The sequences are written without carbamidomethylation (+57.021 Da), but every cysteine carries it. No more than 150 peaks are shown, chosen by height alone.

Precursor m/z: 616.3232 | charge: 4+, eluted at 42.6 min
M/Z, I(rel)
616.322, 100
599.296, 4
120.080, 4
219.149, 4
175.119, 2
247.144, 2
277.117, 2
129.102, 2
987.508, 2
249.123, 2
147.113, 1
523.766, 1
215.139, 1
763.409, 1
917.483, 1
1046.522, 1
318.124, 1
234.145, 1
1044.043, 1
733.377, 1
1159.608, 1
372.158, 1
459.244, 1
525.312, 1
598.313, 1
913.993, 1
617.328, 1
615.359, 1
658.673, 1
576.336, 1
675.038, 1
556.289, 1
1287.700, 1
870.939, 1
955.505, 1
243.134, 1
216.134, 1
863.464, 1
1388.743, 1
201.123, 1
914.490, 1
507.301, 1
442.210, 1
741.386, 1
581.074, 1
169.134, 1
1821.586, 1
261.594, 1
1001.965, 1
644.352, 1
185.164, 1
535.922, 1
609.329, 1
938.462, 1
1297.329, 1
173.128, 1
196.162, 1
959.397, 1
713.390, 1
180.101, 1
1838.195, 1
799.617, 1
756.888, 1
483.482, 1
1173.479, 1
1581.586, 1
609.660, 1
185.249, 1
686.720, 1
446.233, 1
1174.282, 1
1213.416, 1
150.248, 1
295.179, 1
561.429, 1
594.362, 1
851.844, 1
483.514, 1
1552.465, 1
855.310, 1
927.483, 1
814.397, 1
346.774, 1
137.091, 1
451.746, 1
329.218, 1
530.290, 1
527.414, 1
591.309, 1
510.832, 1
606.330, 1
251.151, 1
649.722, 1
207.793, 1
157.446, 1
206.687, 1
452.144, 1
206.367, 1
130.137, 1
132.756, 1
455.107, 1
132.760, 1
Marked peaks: 120.08 F immonium, 129.10 y1-H2O, 147.11 y1, 216.13 y2-H2O, 219.15 a2, 234.15 y2, 247.14 b2, 329.22 y3-H2O, 459.24 y8(2+), 523.77 y9(2+), 576.34 y5, 616.32 precursor(4+), 644.35 y11(2+), 658.67 y17(3+), 713.39 y6, 763.41 y13(2+), 863.46 y15(2+), 913.99 y16(2+), 914.49 y16(2+) iso1, 917.48 y8, 955.51 y17-CH4SO(2+), 987.51 y17(2+), 1044.04 y18(2+), 1046.52 y9, 1159.61 y10, 1287.70 y11, 1388.74 y12
Shortlist:
* VFELM(+15.99)TSLHTKLEGFHTQISK (99%)
Modifications: oxidation on M5 | Chemical formula: C111H176N28O33S | Mass error: -1.6 ppm | Matched intensity: 73% | Bond coverage: 15 of 20 | Taxon: Homo sapiens | Neutral mass: 2461.264 Da | Residues the ladder does not order: V1-F2, S7-L8, G14-F15, T17-I19

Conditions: The specimen is from Homo sapiens. A draft map of the human proteome built by deep proteomic profiling of 30 histologically normal human samples: 17 adult tissues, 7 fetal tissues and 6 purified primary blood cell types. Each sample was fractionated at protein level (SDS-PAGE gel) or peptide level (basic reversed-phase), and each fraction was analysed by high-resolution LC-MS/MS on two Orbitrap instruments. Sample details: clinical group: histologically normal; time: fetal; material: testis; extract: basic reversed-phase peptide fractionation; method: basic reversed-phase fractionation, LTQ Orbitrap Elite; fraction: 03. The proteins were cleaved with trypsin. These are HCD spectra.